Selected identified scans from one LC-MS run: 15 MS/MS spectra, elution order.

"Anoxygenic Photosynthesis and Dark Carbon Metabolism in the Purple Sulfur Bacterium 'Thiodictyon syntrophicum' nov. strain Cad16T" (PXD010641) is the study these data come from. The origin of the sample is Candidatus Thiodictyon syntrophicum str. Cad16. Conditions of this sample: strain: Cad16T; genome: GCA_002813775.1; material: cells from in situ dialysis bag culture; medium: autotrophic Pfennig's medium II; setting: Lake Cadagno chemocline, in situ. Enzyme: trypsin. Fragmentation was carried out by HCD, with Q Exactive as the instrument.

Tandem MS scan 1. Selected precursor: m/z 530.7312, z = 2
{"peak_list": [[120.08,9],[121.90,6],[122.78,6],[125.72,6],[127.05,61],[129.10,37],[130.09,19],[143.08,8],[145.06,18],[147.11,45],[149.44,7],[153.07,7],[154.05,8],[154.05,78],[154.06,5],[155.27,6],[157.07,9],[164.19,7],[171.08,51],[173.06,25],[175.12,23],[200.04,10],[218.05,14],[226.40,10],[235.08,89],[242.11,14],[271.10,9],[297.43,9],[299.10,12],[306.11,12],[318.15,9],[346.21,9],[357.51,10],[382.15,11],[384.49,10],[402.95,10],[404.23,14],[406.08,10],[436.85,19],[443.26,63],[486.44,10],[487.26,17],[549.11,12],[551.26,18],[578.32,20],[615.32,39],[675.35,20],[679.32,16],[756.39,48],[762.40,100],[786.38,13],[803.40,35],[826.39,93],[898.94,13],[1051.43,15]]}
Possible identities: {"SM(+15.99)FQM(+15.99)TQR": 0.99}
Calculated monoisotopic mass: 1059.4478 Da
Matched intensity: 39%
Residues whose order the peaks leave open: S1-M2, T6-Q7
Assigned peaks:
ion	m/z
y6-CH4SO	762.40
y6	826.39
b2	235.08
b2-CH4SO	171.08
y5-CH4SO	615.32
y1	175.12
y4	551.26
y4-CH4SO	487.26
y5	679.32
y3	404.23
b3	382.15
imm(F)	120.08
b3-CH4SO	318.15

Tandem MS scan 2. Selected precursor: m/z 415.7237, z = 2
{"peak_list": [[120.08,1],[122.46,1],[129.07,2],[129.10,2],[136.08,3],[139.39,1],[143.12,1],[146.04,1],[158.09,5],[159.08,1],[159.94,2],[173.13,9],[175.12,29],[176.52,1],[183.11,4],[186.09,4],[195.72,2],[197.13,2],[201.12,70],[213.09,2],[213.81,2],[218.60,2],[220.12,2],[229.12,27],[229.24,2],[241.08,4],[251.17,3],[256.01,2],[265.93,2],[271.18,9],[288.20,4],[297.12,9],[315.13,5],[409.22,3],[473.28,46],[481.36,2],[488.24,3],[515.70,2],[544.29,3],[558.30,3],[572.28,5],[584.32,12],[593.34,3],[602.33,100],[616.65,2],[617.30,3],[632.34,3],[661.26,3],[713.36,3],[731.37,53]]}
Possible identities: {"VEEGQLR": 0.99}
Calculated monoisotopic mass: 829.4294 Da
Matched intensity: 81%
Residues whose order the peaks leave open: G4-Q5
Assigned peaks:
ion	m/z
y5	602.33
a2	201.12
y6	731.37
y4	473.28
y1	175.12
b2	229.12
y5-H2O	584.32
y2-NH3	271.18
int(EGQ-H2O)	297.12
y1-NH3	158.09
int(EGQ)	315.13
int(GQ)	186.09
y2	288.20
y6-H2O	713.36

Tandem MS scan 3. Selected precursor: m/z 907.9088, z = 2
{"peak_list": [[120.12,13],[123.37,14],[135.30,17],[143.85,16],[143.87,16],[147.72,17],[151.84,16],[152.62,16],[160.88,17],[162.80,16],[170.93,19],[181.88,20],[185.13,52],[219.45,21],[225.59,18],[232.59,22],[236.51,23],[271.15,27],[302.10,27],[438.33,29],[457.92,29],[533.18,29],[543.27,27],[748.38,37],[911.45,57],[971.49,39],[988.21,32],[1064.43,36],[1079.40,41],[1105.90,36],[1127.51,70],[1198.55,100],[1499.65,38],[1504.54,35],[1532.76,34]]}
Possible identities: {"LAMEGDASEYGTQSIDK": 0.90}
Calculated monoisotopic mass: 1813.8040 Da
Matched intensity: 36%
Residues whose order the peaks leave open: L1-A2, E4-D6, S8-E9, G11-K17
Assigned peaks:
ion	m/z
y11	1198.55
y10	1127.51
y8	911.45
b2	185.13
y14	1499.65
y7	748.38
int(EGD)	302.10

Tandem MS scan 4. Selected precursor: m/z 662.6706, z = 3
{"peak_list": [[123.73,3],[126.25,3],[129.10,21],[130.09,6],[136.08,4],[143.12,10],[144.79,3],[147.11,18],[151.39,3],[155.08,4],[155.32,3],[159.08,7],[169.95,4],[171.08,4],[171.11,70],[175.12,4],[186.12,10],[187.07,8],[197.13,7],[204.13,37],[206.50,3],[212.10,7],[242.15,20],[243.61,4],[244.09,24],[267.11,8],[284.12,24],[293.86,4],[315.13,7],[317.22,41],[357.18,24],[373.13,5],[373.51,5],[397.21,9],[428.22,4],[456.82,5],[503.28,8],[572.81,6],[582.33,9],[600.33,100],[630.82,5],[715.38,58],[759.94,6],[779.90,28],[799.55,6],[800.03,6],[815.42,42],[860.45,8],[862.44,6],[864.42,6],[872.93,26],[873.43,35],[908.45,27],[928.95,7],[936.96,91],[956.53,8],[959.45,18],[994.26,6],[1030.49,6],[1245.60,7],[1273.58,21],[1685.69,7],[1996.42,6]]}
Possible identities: {"LGADAEGLDRQPYPGELGK": 0.99}
Calculated monoisotopic mass: 1984.9854 Da
Matched intensity: 81%
Residues whose order the peaks leave open: G7-D9, R10-Q11, P12-Y13, G15-E16
Assigned peaks:
ion	m/z
y6	600.33
y18++	936.96
b2	171.11
y13++	715.38
y15++	815.42
y3	317.22
y2	204.13
y16++ 13C	873.43
y14++	779.90
y17++	908.45
y16++	872.93
int(GAD)	244.09
int(PGE)	284.12
b4	357.18
y1-H2O	129.10
b3	242.15
y1	147.11
a2	143.12
y2-H2O	186.12
y6-H2O	582.33
int(PGEL)	397.21
y8	860.45
int(AD)	187.07
y5	503.28
int(GADA)	315.13
int(AD-CO)	159.08
y16-NH3++	864.42
y1-NH3	130.09
y10++	572.81
int(DAEG)	373.13
b5	428.22
int(PG)	155.08
imm(Y)	136.08

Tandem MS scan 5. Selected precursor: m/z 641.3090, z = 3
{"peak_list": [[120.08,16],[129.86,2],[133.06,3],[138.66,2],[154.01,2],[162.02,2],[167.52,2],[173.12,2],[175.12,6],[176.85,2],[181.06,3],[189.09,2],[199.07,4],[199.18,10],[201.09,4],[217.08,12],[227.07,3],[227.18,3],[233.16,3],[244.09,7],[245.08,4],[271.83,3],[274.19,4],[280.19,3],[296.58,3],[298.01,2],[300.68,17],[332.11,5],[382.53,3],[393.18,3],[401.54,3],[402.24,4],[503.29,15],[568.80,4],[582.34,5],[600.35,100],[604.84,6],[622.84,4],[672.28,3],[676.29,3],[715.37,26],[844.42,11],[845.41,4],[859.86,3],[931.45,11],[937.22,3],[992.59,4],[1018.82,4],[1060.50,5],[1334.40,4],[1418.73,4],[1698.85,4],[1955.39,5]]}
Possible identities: {"LLDQSSFAESEDPTQVR": 0.99}
Calculated monoisotopic mass: 1920.9065 Da
Matched intensity: 75%
Residues whose order the peaks leave open: D3-A8
Assigned peaks:
ion	m/z
y5	600.35
y6	715.37
y5++	300.68
imm(F)	120.08
y4	503.29
int(ES)	217.08
y8	931.45
y7	844.42
a2	199.18
int(DQ)	244.09
y1	175.12
int(SED)	332.11
y9	1060.50
y5-H2O	582.34
b8-NH3	845.41
int(ES-H2O)	199.07
int(ED)	245.08
y3	402.24
int(AE)	201.09
y2	274.19
int(ED-H2O)	227.07
b2	227.18
int(ES-CO)	189.09

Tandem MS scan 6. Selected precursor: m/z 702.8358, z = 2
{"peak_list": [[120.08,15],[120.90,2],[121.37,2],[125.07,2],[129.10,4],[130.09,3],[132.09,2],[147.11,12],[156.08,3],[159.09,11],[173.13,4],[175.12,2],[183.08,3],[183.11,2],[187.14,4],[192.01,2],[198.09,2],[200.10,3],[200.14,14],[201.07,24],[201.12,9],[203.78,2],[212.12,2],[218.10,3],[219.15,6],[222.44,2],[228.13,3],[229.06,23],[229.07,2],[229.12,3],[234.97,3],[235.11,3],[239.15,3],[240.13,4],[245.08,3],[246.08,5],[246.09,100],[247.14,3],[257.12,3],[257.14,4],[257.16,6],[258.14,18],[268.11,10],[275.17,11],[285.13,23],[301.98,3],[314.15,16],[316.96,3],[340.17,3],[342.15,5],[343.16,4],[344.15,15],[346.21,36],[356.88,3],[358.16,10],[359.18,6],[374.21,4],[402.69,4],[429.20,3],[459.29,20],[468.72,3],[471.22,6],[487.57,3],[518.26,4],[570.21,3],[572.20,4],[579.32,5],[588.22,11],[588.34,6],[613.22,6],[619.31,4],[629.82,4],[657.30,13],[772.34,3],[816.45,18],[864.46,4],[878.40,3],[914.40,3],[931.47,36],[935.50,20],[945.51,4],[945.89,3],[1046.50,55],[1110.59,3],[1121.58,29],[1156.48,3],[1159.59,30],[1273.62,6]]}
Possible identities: {"MNIDDIDELAQK": 0.99}
Calculated monoisotopic mass: 1403.6602 Da
Matched intensity: 59%
Residues whose order the peaks leave open: I6-D7
Assigned peaks:
ion	m/z
b2	246.09
y9	1046.50
y3	346.21
y8	931.47
y10	1159.59
b2-NH3	229.06
y4	459.29
y2-NH3	258.14
y7	816.45
int(IDD)	344.15
int(NI-CO)	200.14
y1	147.11
y2	275.17
int(IDE)	358.16
int(ID-CO)	201.12
y5	588.34
b3	359.18
y2-H2O	257.16
y11	1273.62
b3-NH3	342.15
int(NID)	343.16
b5-NH3	572.20
y1-H2O	129.10
a2	218.10
int(DELA)	429.20
int(NI)	228.13
int(DE)	245.08
int(AQ)	200.10
int(ID)	229.12
y1-NH3	130.09
Further peaks fit a co-eluting peptide: FHWAVADYLQR [z=2] - y1 175.12, b2 285.13, b3 471.22, y4 579.32, y7 864.46, y8 935.50, y9 1121.58

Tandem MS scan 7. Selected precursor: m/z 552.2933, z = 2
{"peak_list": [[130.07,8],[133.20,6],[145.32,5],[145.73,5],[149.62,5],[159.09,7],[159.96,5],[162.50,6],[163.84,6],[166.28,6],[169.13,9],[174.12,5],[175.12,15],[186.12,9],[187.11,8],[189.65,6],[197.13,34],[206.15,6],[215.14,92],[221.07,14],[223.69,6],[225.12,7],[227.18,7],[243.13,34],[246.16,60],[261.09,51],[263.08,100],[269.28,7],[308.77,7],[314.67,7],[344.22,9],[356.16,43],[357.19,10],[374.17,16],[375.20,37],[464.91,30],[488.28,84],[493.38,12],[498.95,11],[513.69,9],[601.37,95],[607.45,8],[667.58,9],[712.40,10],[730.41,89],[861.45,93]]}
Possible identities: {"ELMELLEAR": 0.99}
Calculated monoisotopic mass: 1102.5692 Da
Matched intensity: 67%
Residues whose order the peaks leave open: E1-L2
Assigned peaks:
ion	m/z
y5	601.37
y7	861.45
a2	215.14
y6	730.41
y4	488.28
y2	246.16
int(ME)	261.09
b3-H2O	356.16
y3	375.20
b2	243.13
b3	374.17
y1	175.12
y6-H2O	712.40
y3-H2O	357.19
int(LL)	227.18
b2-H2O	225.12

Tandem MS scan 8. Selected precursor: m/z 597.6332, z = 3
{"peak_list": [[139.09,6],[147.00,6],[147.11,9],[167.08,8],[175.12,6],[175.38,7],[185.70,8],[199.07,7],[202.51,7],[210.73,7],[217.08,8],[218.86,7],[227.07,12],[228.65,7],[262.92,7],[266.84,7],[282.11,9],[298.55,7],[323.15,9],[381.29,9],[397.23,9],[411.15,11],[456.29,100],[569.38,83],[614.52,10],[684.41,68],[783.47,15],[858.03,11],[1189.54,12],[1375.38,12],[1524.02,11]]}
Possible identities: {"EDTTELATM(+15.99)VDLPAIR": 0.90}
Calculated monoisotopic mass: 1789.8768 Da
Matched intensity: 61%
Residues whose order the peaks leave open: E1-M9, P13-I15
Assigned peaks:
ion	m/z
y4	456.29
y5	569.38
y6	684.41
y7	783.47
b2-H2O	227.07
a2	217.08
y4++	228.65
y1	175.12

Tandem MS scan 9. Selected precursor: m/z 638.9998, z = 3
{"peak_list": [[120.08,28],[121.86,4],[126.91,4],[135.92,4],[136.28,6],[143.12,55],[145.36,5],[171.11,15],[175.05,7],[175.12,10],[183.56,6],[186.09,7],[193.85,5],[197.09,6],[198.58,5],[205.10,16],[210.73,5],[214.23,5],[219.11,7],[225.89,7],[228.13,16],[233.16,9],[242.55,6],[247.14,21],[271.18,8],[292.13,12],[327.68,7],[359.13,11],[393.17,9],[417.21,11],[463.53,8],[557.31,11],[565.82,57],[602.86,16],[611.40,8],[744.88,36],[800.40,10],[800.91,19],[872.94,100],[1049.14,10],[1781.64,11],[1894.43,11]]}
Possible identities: {"AVGAQGWDLFALEPERR": 0.90}
Calculated monoisotopic mass: 1913.9748 Da
Matched intensity: 59%
Residues whose order the peaks leave open: A1-V2, A4-Q5, G6-D8, L9-E13, P14-R16
Assigned peaks:
ion	m/z
y15++	872.94
y9++	565.82
a2	143.12
y12++	744.88
imm(F)	120.08
b3	228.13
b2	171.11
y4	557.31
int(GWD)	359.13
y13-NH3++	800.40
y1	175.12
int(FA)	219.11
int(QG)	186.09

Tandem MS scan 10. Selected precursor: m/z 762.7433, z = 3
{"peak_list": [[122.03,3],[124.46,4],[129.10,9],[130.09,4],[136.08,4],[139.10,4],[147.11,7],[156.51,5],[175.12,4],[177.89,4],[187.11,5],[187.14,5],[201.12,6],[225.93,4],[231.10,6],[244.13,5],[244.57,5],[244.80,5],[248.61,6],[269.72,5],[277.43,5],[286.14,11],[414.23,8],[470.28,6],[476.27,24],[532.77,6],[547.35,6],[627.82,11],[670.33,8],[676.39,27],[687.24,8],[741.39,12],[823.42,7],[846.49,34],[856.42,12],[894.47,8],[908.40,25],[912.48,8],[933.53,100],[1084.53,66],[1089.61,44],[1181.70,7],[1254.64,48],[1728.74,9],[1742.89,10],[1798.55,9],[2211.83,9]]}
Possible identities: {"LDDVREALGDIGVSGITVTEVK": 0.90}
Calculated monoisotopic mass: 2285.2115 Da
Matched intensity: 67%
Residues whose order the peaks leave open: L1-L8, G9-D10, G15-I16, T17-V18, T19-V21
Assigned peaks:
ion	m/z
y9	933.53
b10	1084.53
b12	1254.64
y11	1089.61
y8	846.49
y6	676.39
y4	476.27
b12++	627.82
int(LGD)	286.14
y1-H2O	129.10
b8-H2O	894.47
b8	912.48
y1	147.11
a2	201.12
int(TE)	231.10
int(GVS)	244.13
int(VS)	187.11
y1-NH3	130.09

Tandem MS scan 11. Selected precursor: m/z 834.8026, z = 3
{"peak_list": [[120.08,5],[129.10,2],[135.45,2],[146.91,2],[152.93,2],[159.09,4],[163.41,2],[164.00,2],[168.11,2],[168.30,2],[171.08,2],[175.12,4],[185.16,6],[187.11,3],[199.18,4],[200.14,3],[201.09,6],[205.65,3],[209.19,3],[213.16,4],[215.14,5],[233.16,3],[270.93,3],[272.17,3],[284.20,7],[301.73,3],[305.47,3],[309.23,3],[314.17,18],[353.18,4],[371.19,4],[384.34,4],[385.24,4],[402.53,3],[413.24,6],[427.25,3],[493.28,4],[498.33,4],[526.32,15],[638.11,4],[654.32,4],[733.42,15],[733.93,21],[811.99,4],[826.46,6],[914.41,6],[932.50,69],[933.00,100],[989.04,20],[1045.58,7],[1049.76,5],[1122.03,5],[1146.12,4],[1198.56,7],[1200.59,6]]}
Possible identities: {"VIAELIPDADQPAELRAEVLALR": 0.90}
Calculated monoisotopic mass: 2501.3853 Da
Matched intensity: 70%
Residues whose order the peaks leave open: V1-I2, P7-D8, A9-D10, Q11-L22
Assigned peaks:
ion	m/z
y17++ 13C	933.00
y17++	932.50
y13++ 13C	733.93
y18++	989.04
int(IAE)	314.17
y13++	733.42
b5	526.32
b3	284.20
y19++	1045.58
b4	413.24
y15++	826.46
a2	185.16
a5	498.33
y1	175.12
a4	385.24
b2	213.16
int(IAEL)	427.25

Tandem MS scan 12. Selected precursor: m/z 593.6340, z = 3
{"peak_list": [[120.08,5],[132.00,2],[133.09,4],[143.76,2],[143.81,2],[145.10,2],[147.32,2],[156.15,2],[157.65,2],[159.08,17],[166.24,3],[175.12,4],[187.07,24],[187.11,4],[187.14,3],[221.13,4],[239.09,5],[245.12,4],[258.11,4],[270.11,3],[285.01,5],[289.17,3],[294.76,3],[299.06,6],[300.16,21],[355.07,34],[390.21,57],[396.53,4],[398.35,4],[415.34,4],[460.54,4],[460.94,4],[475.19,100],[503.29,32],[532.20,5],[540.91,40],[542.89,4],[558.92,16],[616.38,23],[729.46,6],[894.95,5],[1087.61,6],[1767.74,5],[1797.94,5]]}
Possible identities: {"DAADAFTAADTLILGASR": 0.90}
Calculated monoisotopic mass: 1777.8846 Da
Matched intensity: 37%
Residues whose order the peaks leave open: D1-A2, D4-T7, A8-T11, G15-S17
Assigned peaks:
ion	m/z
y4	390.21
y5	503.29
b2	187.07
y6	616.38
a2	159.08
y11	1087.61
y7	729.46
imm(F)	120.08
y2-NH3	245.12
y1	175.12
b3	258.11

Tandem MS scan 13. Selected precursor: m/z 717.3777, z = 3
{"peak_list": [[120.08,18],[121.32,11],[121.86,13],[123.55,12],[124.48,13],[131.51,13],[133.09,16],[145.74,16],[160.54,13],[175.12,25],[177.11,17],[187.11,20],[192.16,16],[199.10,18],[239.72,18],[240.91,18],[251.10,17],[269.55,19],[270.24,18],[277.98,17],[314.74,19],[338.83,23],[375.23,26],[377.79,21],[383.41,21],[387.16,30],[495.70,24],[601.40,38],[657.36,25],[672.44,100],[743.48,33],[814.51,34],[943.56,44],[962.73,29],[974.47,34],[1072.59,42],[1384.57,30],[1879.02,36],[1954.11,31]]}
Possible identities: {"QFQLIETM(+15.99)AEEAAALLLSR": 0.90}
Calculated monoisotopic mass: 2149.1089 Da
Matched intensity: 40%
Residues whose order the peaks leave open: Q1-A9, L17-S18
Assigned peaks:
ion	m/z
y6	672.44
y9	943.56
y10	1072.59
y5	601.40
y8	814.51
y7	743.48
b3-NH3	387.16
y3	375.23
y1	175.12
imm(F)	120.08

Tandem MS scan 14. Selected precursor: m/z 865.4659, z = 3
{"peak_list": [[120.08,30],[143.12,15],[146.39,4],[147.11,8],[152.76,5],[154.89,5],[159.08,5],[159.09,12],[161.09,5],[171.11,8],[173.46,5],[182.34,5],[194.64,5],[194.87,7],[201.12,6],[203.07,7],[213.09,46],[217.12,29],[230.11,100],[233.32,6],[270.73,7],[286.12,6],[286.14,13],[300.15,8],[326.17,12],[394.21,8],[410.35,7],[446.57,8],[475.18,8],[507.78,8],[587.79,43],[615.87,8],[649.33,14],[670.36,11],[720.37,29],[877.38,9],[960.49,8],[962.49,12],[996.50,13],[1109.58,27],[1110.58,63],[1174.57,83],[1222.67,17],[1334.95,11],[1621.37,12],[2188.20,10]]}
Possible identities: {"GIDSPVAGLADILVVPDLEAGNM(+15.99)LAK": 0.90}
Calculated monoisotopic mass: 2593.3673 Da
Matched intensity: 48%
Residues whose order the peaks leave open: G1-I2, S4-D11, P16-D17, L18-E19, G21-A25
Assigned peaks:
ion	m/z
y11	1174.57
y11-CH4SO	1110.58
y11++	587.79
y7	720.37
b12	1109.58
b13	1222.67
a2	143.12
y6	649.33
b3	286.14
b11	996.50
y9	962.49
int(PDL)	326.17
y1	147.11
b2	171.11
int(LAD)	300.15
y2-NH3	201.12

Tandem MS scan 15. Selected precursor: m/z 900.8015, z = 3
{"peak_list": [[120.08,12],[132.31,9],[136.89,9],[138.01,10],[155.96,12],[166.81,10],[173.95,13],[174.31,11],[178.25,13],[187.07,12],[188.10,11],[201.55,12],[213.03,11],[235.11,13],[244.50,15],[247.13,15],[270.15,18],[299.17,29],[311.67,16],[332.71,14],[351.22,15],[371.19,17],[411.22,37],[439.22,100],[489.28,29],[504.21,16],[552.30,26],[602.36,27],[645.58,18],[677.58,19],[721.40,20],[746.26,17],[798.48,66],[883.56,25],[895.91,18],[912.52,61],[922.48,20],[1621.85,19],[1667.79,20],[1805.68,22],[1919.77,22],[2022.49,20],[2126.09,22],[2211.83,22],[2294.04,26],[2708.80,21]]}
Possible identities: {"(-17.03)-QDLVLIDAAIADGSFFENPVLTAAAR": 0.90}
Calculated monoisotopic mass: 2699.3806 Da
Matched intensity: 41%
Residues whose order the peaks leave open: Q1-V4, I6-A9, I10-E17, T22-R26
Assigned peaks:
ion	m/z
b4	439.22
y8	798.48
y9	912.52
a4	411.22
y5	489.28
y6	602.36
b5	552.30
b9	922.48
int(IDAA)	371.19
y7++	351.22
imm(F)	120.08